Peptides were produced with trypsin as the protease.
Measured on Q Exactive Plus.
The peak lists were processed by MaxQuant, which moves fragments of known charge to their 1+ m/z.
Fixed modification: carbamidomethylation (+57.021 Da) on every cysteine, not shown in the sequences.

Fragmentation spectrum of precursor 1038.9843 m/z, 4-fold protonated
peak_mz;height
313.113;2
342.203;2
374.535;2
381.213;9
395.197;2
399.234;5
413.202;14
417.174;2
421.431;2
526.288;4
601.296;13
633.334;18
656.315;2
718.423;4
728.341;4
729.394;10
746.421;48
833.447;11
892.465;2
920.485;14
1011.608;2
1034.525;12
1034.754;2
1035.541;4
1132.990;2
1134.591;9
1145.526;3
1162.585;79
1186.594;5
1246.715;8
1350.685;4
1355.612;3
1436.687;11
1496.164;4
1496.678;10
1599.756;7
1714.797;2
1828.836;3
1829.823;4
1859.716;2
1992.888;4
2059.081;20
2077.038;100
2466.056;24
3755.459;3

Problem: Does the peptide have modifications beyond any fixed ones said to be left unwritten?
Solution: None.

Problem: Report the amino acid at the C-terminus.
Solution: Lysine (K).

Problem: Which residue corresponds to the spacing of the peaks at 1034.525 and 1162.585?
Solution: The gap equals 128.060 and corresponds to glutamine (Q), which has a residue mass of 128.059.

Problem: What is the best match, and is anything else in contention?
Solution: RLESFISSNQPSVEISDNSAYNDYSYFFYKGYFSK
Certainty: 99%

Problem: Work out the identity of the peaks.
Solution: 381.21 y3+, 601.30 y5+, 729.39 y6+, 892.47 y7+, 1186.59 y9+, 1436.69 y11+, 1599.76 y12+, 1714.80 y13+, 1828.84 y14+, 2466.06 y20+, 1496.16 y25++, 399.23 b3+, 633.33 b5+, 746.42 b6+, 833.45 b7+, 920.49 b8+, 1034.53 b9+, 1162.59 b10+, 718.42 a6+, 1134.59 a10+, 342.20 int. VEI, 413.20 int. PSVE, 417.17 int. SSNQ, 526.29 int. PSVEI, 1496.68 y25++ iso1